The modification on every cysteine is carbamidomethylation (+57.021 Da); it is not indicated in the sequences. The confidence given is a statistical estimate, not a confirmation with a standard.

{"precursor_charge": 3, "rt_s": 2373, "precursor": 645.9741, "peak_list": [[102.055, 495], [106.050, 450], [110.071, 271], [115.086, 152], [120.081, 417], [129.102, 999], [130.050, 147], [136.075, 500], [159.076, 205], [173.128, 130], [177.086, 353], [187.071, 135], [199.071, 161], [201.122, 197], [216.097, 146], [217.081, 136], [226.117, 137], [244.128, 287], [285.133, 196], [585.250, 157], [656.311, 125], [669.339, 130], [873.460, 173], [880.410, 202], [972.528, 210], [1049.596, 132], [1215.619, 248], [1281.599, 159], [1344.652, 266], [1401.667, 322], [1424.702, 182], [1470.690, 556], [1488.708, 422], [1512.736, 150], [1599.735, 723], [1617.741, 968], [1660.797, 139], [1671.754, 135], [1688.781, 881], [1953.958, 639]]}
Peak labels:
106.050	y1
177.086	y2
285.133	b2
873.460	b7
972.528	b8
1215.619	b10
1344.652	b11
1401.667	b12
1488.708	b13
1617.741	b14
1688.781	b15
880.410	b16++
159.076	y2-H2O
1470.690	b13-H2O
1599.735	b14-H2O
1671.754	b15-NH3
1660.797	a15
187.071	int EG
199.071	int SE-H2O
217.081	int SE
102.055	imm(E)
110.071	imm(H)
120.081	imm(F)
Best candidate: FHKAFLEVNEEGSEAAAS
How sure: confident, 99%
Next best: n/a
Mass error: -0.3 ppm
Explained intensity: 65%
Neutral mass: 1934.900 Da
Order taken from the database: F1-H2, K3-E7, N9-E10

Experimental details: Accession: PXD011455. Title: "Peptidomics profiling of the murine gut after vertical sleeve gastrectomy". The sample was obtained from Mus musculus. The peptides went into the measurement without being digested by a protease. Mass spectrometer: Q Exactive.